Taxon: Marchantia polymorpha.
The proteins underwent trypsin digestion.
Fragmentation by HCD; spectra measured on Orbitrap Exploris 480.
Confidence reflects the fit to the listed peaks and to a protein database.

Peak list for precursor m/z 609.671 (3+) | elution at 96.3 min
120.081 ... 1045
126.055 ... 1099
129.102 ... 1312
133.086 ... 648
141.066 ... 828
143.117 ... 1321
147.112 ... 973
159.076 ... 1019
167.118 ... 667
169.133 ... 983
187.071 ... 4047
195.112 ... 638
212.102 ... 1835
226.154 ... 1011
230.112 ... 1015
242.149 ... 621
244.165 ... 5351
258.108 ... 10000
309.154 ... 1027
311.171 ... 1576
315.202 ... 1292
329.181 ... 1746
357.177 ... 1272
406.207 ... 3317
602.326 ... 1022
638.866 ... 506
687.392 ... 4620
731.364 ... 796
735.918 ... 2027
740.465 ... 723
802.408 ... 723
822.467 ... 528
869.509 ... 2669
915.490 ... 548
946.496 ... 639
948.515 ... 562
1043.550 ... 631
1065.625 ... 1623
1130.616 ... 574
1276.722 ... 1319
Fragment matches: {"129.102": "y1-H2O", "147.112": "y1", "159.076": "a2", "167.118": "PP-CO internal", "187.071": "b2", "195.112": "PP internal", "212.102": "PN internal", "226.154": "y2-H2O", "230.112": "a3", "242.149": "LQ internal", "244.165": "y2", "258.108": "b3", "309.154": "PPN internal", "311.171": "NPV internal", "315.202": "y3", "329.181": "a4", "357.177": "b4", "406.207": "PPPN internal", "602.326": "PPPNPV internal", "638.866": "y12²⁺", "687.392": "y13²⁺", "735.918": "y14²⁺", "740.465": "y7", "869.509": "y8", "1065.625": "y10", "1276.722": "y12"}
Possible sequences:
1. ADAVPPPNPVEALQLAPK (prob. 0.99)
Chemical formula: C83H135N21O25; Calculated monoisotopic mass: 1825.9938 Da; Cleavages seen: 11 of 17; Peptide ends: one end was not made by the enzyme